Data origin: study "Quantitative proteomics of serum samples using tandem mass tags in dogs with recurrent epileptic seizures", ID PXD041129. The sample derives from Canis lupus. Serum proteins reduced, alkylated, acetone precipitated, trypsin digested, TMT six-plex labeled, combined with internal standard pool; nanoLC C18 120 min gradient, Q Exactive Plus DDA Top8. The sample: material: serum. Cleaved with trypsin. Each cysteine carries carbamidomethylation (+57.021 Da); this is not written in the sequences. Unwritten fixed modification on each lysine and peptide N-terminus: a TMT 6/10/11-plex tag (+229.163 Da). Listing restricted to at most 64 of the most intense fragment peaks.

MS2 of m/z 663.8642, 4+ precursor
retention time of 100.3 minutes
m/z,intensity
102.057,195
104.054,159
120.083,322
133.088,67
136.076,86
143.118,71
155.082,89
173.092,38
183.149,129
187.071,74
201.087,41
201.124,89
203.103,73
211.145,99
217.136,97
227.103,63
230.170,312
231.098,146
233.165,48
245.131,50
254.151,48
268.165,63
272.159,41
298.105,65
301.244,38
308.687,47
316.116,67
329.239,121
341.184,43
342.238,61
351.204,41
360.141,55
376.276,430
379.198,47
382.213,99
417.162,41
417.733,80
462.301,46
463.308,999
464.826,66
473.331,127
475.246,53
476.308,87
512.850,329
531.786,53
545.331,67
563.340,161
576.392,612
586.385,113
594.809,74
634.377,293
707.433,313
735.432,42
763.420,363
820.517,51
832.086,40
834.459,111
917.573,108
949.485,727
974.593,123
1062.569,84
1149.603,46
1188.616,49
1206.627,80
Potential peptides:
1. VFSAEADLSGITEEGPLMLSK [90%]
Mods: only the fixed ones; Molecular formula: C112[13C]8H196N24[15N]2O38S; Monoisotopic mass: 2651.4134 Da; Mass error: +5.4 ppm; Bonds covered: 17 of 20; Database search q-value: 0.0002; Order not fixed by the main ion series: I11-E14
Interpreted peaks: 376.276 -> y1 | 463.308 -> y2 | 576.392 -> y3 | 707.433 -> y4 | 820.517 -> y5 | 917.573 -> y6 | 974.593 -> y7 | 329.239 -> b1 | 476.308 -> b2 | 563.340 -> b3 | 634.377 -> b4 | 763.420 -> b5 | 834.459 -> b6 | 949.485 -> b7 | 1062.569 -> b8 | 1149.603 -> b9 | 1206.627 -> b10 | 545.331 -> b3-H2O | 1188.616 -> b10-H2O | 301.244 -> a1 | 155.082 -> int(GP) | 173.092 -> int(AE-CO) | 183.149 -> int(PL-CO) | 187.071 -> int(AD) | 201.087 -> int(AE) | 201.124 -> int(LS) | 203.103 -> int(TE-CO) | 211.145 -> int(PL) | 217.136 -> int(LM-CO) | 231.098 -> int(TE) | 245.131 -> int(LM) | 254.151 -> int(GIT-H2O) | 268.165 -> int(GPL) | 272.159 -> int(GIT) | 298.105 -> int(EAD-H2O) | 316.116 -> int(EAD) | 360.141 -> int(TEE) | 417.162 -> int(TEEG) | 102.057 -> imm. E | 104.054 -> imm. M | 120.083 -> imm. F | 230.170 -> tag ion